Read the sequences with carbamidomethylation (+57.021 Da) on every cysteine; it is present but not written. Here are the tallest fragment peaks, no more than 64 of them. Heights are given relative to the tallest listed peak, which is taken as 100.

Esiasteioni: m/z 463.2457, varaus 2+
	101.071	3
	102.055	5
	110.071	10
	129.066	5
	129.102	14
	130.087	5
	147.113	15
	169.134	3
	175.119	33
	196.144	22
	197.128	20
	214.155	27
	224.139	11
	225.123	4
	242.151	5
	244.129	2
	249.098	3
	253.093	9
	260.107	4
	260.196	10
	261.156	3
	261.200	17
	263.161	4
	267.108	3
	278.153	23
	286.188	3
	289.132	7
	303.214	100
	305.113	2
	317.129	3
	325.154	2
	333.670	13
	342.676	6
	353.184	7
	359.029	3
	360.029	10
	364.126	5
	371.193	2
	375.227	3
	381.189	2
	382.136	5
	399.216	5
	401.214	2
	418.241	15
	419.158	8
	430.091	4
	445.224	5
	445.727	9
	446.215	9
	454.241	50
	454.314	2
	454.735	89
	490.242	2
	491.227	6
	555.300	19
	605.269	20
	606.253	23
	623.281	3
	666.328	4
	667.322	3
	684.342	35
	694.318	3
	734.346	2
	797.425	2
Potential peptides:
- QIEHDKR | 0.99
Mods: none | Monoisotopic mass: 924.4777 Da | Bond coverage: 6 of 6 | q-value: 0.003 | Neutral mass: 924.477 Da
Assigned peaks: 303.214 y2, 454.735 precursor-NH3++, 454.241 precursor-H2O++, 684.342 y5, 175.119 y1, 214.155 a2, 606.253 b5-NH3, 278.153 y4++, 605.269 b5-H2O, 555.300 y4, 418.241 y3, 333.670 y5-H2O++, 224.139 b2-H2O, 110.071 H immonium, 253.093 int HD, 353.184 b3-H2O, 491.227 b4-NH3, 342.676 y5++, 242.151 b2, 102.055 E immonium, 399.216 y6++, 364.126 int EHD-H2O, 382.136 int EHD, 666.328 y5-H2O, 225.123 b2-NH3, 623.281 b5, 101.071 a1, 667.322 y5-NH3, 286.188 y2-NH3, 267.108 int EH, 249.098 int EH-H2O, 734.346 b6-NH3, 490.242 b4-H2O, 371.193 b3, 797.425 y6, 244.129 int DK, 381.189 int HDK, 401.214 y3-NH3

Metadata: Species in the dataset: Homo sapiens and Mus musculus. Sample conditions: material: pancreatic islets. Protease for the digest: trypsin. MS2 spectra: HCD, acquired on Q Exactive.